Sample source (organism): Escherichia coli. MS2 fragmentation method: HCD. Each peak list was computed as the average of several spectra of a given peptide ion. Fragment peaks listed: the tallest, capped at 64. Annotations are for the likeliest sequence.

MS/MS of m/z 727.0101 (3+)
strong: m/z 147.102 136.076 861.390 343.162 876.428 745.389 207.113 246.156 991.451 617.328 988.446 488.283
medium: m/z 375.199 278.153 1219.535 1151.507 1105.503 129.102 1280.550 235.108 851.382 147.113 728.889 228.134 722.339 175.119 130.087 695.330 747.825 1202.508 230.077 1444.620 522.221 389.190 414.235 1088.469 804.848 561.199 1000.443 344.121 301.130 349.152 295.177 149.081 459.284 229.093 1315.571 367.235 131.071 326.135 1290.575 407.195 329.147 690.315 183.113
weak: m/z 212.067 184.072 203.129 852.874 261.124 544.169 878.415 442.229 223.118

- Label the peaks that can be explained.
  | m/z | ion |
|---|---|
| 129.102 | y1-H2O |
| 130.087 | y1-NH3 |
| 136.076 | imm Y |
| 147.113 | y1 |
| 261.124 | y2-NH3 |
| 278.153 | y2 |
| 329.147 | NDV internal |
| 343.162 | LND internal |
| 389.190 | y3-H2O |
| 407.195 | y3 |
| 442.229 | LNDV internal |
| 522.221 | y4 |
| 690.315 | y11++ |
| 722.339 | y6 |
| 747.825 | y12++ |
| 804.848 | y13++ |
| 851.382 | y7 |
| 852.874 | y14-NH3++ |
| 861.390 | y14++ |
| 878.415 | b15-NH3++ |
| 988.446 | y8 |
| 1151.507 | y9 |
| 1280.550 | y10 |

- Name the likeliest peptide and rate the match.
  {"GLMRLNDVEYHESIDEMK": "secure"}

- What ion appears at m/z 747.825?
  At m/z 747.825: y12++, corresponding to the last 12 residues (DVEYHESIDEMK), charge 2+.

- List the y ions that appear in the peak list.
  y1, y2, y3, y4, y6, y7, y8, y9, y10, y11, y12, y13 and y14.